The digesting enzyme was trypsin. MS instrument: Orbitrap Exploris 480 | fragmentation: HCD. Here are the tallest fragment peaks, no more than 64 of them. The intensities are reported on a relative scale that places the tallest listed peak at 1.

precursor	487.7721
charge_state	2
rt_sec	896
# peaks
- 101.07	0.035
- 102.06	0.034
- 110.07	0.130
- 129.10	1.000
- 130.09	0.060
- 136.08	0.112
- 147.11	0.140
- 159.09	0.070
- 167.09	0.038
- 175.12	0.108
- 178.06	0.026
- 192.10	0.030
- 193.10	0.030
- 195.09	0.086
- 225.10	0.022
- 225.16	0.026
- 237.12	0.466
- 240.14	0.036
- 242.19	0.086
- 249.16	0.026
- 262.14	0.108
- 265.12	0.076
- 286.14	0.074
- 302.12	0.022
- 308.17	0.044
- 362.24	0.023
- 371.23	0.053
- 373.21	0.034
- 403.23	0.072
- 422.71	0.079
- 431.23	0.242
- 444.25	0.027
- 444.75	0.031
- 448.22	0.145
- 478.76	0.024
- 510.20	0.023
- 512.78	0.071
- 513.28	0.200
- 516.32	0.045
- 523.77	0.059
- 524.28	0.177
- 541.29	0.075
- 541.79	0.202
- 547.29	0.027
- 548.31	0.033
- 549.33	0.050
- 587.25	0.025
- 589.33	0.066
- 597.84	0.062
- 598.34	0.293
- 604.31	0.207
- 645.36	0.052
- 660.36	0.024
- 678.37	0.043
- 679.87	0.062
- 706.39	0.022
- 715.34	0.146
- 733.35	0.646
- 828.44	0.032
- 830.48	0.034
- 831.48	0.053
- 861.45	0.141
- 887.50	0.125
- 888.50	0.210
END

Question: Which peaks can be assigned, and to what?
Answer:
- 102.06: immonium E
- 129.10: y1-H2O
- 130.09: y1-NH3
- 147.11: y1
- 159.09: immonium W
- 225.16: b2-NH3
- 242.19: b2
- 262.14: y2
- 286.14: int EGV
- 371.23: b3
- 422.71: y7-NH3²⁺
- 431.23: y7²⁺
- 448.22: y3
- 478.76: prec-H2O²⁺
- 547.29: y4
- 604.31: y5
- 715.34: y6-H2O
- 733.35: y6
- 861.45: y7

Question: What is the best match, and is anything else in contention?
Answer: LKEGVWDK (prob. 99%)
Likely co-fragmented peptide: TYIGHGGKEIVER/3 at m/z 486.93, with y1 175.12, b2 265.12, y3 403.23, y4 516.32, y5 645.36, y7 830.48, y8 887.50